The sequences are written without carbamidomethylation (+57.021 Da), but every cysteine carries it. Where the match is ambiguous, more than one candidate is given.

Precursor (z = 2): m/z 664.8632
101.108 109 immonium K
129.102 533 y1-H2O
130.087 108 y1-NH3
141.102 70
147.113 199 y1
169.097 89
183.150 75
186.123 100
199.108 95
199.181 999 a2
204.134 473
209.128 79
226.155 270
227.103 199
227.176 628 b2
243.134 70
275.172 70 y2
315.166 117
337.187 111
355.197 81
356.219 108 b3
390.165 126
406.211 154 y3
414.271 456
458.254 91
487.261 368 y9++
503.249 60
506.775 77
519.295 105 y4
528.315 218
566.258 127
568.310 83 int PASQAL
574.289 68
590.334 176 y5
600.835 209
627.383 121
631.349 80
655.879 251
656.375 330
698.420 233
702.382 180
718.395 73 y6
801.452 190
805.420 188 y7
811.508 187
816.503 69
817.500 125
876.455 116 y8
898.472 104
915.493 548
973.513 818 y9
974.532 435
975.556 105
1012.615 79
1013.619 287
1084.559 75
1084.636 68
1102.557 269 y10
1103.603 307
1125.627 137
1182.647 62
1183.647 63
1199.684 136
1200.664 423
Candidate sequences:
1. LIEPASQALMQK: very strong, 99%
Modifications: none | Molecular formula: C58H101N15O18S | Calculated mass: 1327.7170 Da | Error: -3.9 ppm | Intensity explained: 39% | Precursor neutral mass: 1327.712 Da | Residues whose order the peaks leave open: none
Likely also present: KPEYLAVNPLGK [z=2] - y2 204.134, b2 226.155, b3 355.197, y4 414.271, y5 528.315, y6 627.383, b5 631.349, y7 698.420, b6 702.382, b7 801.452, y8 811.508, b8 915.493, y10 1103.603, b10 1125.627, b11 1182.647, y11 1200.664

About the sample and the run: Organism(s): Methylocystis hydrogenophila. The sample: strain: SC2; material: cells. Proteins were digested with trypsin. Mass spectrometer used: Q Exactive.